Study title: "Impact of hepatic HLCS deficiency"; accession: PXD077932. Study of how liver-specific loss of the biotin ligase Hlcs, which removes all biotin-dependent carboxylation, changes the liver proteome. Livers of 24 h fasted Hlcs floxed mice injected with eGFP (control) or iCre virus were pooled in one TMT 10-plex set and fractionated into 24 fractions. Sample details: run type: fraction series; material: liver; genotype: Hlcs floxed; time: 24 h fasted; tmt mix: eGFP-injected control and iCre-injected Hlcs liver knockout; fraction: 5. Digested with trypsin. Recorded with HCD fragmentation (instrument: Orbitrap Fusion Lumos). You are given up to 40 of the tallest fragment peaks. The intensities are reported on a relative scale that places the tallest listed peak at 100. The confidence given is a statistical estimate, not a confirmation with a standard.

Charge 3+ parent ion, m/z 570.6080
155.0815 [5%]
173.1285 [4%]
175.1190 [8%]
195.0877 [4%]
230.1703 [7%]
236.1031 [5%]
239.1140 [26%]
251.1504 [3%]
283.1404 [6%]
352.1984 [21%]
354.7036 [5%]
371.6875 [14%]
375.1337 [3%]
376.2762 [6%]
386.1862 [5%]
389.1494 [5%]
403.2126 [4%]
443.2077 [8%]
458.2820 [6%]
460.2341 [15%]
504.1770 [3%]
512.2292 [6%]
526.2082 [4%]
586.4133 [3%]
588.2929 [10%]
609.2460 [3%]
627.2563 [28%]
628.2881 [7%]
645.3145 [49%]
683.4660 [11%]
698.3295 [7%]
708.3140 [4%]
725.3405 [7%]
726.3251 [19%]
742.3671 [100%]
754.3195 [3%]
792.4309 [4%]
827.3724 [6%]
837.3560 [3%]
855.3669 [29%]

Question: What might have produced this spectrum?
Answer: {"THLC(cam)DVEIPGQGPMR": 0.99}

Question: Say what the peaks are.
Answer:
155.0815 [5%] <int(PG)>
173.1285 [4%] <unassigned>
175.1190 [8%] <y1>
195.0877 [4%] <unassigned>
230.1703 [7%] <unassigned>
236.1031 [5%] <unassigned>
239.1140 [26%] <b2>
251.1504 [3%] <int(HL)>
283.1404 [6%] <int(PGQ)>
352.1984 [21%] <b3>
354.7036 [5%] <unassigned>
371.6875 [14%] <y7 2+>
375.1337 [3%] <int(C(cam)DV)>
376.2762 [6%] <unassigned>
386.1862 [5%] <y3-NH3>
389.1494 [5%] <int(LC(cam)D)>
403.2126 [4%] <y3>
443.2077 [8%] <y4-NH3>
458.2820 [6%] <unassigned>
460.2341 [15%] <y4>
504.1770 [3%] <int(C(cam)DVE)>
512.2292 [6%] <b4>
526.2082 [4%] <int(HLC(cam)D)>
586.4133 [3%] <unassigned>
588.2929 [10%] <y5>
609.2460 [3%] <b5-H2O>
627.2563 [28%] <b5>
628.2881 [7%] <y6-NH3>
645.3145 [49%] <y6>
683.4660 [11%] <unassigned>
698.3295 [7%] <a6>
708.3140 [4%] <b6-H2O>
725.3405 [7%] <y7-NH3>
726.3251 [19%] <b6>
742.3671 [100%] <y7>
754.3195 [3%] <unassigned>
792.4309 [4%] <unassigned>
827.3724 [6%] <a7>
837.3560 [3%] <b7-H2O>
855.3669 [29%] <b7>